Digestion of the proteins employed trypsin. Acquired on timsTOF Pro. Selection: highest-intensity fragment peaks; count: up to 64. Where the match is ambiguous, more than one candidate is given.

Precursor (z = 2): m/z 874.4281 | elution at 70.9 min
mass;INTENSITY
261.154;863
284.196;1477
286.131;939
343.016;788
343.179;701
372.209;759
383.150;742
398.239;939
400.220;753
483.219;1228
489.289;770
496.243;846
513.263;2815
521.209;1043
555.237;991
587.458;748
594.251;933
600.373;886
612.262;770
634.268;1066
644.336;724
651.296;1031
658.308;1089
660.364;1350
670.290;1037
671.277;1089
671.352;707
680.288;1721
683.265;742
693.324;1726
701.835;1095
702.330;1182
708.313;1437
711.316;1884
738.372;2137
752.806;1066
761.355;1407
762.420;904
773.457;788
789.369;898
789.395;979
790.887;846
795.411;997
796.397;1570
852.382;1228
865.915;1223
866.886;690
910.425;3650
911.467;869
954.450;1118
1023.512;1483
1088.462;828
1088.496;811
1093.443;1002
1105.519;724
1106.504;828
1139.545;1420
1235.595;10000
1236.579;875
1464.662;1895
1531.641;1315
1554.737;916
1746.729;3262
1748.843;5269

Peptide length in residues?
The peptide is 16 residues long.

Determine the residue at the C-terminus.
Residue: lysine (K).

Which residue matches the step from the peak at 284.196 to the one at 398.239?
The observed gap, 114.043, agrees with the residue mass of asparagine (N), 114.043.

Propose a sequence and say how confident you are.
1. GLINDPDLDGSYNINK (0.99)

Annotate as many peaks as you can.
261.154 = y2 +NK, 738.372 = y6, 795.411 = y7 +G, 910.425 = y8 +D, 1023.512 = y9 +L, 1235.595 = y11 +PD, 1464.662 = y13 +ND, 789.369 = y14^2 +I, 284.196 = b3 +GLI, 398.239 = b4 +N, 513.263 = b5 +D, 496.243 = b5-17, 708.313 = b7-17, 865.915 = prec-17^2

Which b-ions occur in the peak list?
b3, b4 and b5.

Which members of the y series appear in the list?
y2, y6, y7, y8, y9, y11, y13 and y14.

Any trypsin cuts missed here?
None.